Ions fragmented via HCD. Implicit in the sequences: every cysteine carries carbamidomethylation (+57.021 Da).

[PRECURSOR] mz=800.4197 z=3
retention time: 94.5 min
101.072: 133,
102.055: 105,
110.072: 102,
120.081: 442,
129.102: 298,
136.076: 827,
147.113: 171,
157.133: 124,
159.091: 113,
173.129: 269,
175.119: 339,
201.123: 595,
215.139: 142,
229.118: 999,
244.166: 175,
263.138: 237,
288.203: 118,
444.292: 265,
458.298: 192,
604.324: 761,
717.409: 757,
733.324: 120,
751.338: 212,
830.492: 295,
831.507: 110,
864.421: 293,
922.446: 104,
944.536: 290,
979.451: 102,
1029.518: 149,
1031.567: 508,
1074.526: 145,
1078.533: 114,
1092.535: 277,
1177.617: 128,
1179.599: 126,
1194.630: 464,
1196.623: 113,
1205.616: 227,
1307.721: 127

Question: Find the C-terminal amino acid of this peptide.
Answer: Arginine, R.

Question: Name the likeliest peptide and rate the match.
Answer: VELPDNHSSLIYSNLLCGVLR, 99%

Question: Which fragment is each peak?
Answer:
| m/z | ion |
|---|---|
| 229.12 | b2 |
| 136.08 | imm Y |
| 604.32 | y5 |
| 717.41 | y6 |
| 201.12 | a2 |
| 1031.57 | y9 |
| 1194.63 | y10 |
| 175.12 | y1 |
| 830.49 | y7 |
| 944.54 | y8 |
| 1092.54 | b10 |
| 444.29 | y4 |
| 1205.62 | b11 |
| 1029.52 | y18²⁺ |
| 1074.53 | b10-H2O |
| 1177.62 | a11 |
| 1307.72 | y11 |
| 288.20 | y2 |
| 102.06 | imm E |
| 110.07 | imm H |
| 979.45 | b9 |